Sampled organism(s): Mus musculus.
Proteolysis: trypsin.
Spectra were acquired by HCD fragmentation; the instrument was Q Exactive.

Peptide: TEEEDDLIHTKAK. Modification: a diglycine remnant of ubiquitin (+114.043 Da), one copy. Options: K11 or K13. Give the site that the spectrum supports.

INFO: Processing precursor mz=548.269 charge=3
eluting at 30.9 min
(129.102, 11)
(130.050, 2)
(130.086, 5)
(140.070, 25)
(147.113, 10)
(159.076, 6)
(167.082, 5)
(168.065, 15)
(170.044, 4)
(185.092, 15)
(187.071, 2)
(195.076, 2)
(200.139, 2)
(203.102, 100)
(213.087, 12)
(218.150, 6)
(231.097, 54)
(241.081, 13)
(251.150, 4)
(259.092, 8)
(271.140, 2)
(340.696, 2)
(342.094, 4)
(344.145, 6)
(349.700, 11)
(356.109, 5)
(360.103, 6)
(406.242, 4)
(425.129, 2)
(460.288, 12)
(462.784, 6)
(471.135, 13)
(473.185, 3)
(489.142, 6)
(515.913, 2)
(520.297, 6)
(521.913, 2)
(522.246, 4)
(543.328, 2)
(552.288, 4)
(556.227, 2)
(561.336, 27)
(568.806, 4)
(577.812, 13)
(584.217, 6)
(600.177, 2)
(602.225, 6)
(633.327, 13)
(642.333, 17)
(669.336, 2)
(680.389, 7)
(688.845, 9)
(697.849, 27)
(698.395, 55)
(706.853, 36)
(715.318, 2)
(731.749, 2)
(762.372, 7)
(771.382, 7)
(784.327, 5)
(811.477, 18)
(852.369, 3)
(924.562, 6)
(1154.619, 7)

Placement on K11 fits y1 at 147.113 and y2 at 218.150; placement on K13 does not. K11 carries the modification: TEEEDDLIHTK(gg)AK.

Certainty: 0.99
Fragment annotation: 147.113 [y1 +K] | 218.150 [y2 +A] | 460.288 [y3 +K(gg)] | 561.336 [y4 +T] | 698.395 [y5 +H] | 349.700 [y5^2+] | 811.477 [y6 +I] | 406.242 [y6^2+] | 924.562 [y7 +L] | 462.784 [y7^2+] | 520.297 [y8^2+ +D] | 1154.619 [y9 +D] | 577.812 [y9^2+] | 642.333 [y10^2+ +E] | 706.853 [y11^2+ +E] | 771.382 [y12^2+ +E] | 231.097 [b2 +TE] | 129.102 [y1-H2O] | 130.086 [y1-NH3] | 200.139 [y2-H2O] | 543.328 [y4-H2O] | 680.389 [y5-H2O] | 340.696 [y5-H2O^2+] | 568.806 [y9-H2O^2+] | 633.327 [y10-H2O^2+] | 697.849 [y11-H2O^2+] | 762.372 [y12-H2O^2+] | 213.087 [b2-H2O] | 203.102 [a2] | 241.081 [int. EE-H2O] | 251.150 [int. IH] | 259.092 [int. EE] | 342.094 [int. EDD-H2O] | 344.145 [int. DDL] | 360.103 [int. EDD] | 473.185 [int. EDDL] | 552.288 [int. HTK(gg)A]